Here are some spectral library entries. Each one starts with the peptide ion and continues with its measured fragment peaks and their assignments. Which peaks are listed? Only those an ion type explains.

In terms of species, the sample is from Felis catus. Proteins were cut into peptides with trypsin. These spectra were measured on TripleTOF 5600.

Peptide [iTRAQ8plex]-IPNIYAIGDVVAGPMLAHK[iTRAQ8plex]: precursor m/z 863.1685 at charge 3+
(136.074,13) Y immonium
(212.103,18) int. PN
(286.140,7) int. IGD
(305.212,24) intact tag
(325.190,16) int. PNI
(418.293,100) b1
(588.369,29) y2
(629.395,18) b3
(659.417,9) y3
(742.479,27) b4
(772.510,7) y4
(976.573,36) b6
(1000.611,13) y6
(1057.611,9) y7
(1128.633,12) y8
(1128.668,20) b8-H2O
(1227.704,8) y9
(1261.723,11) b9
(1326.794,7) y10
Estimated probability: 0.99

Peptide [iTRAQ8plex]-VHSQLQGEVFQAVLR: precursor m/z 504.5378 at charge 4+
(110.071,41) H immonium
(175.120,65) y1
(404.280,100) b1
(458.310,84) y4
(499.291,48) b6++
(541.343,57) b2
(586.373,71) y5
(733.440,52) y6
(738.426,61) b4-H2O
(756.441,66) b4
Estimated probability: 0.99

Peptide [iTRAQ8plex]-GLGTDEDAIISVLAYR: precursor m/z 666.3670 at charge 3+
(136.074,25) Y immonium
(175.117,37) y1
(217.079,20) int. TD
(300.192,24) int. ISV
(321.151,24) y2-NH3
(362.237,56) b1
(392.189,20) y3-NH3
(409.218,22) y3
(475.312,51) b2
(522.309,43) y4
(708.402,100) y6
(748.410,43) b5
(821.478,76) y7
(992.498,56) b7
(1005.613,20) y9
(1063.542,31) b8
Estimated probability: 0.99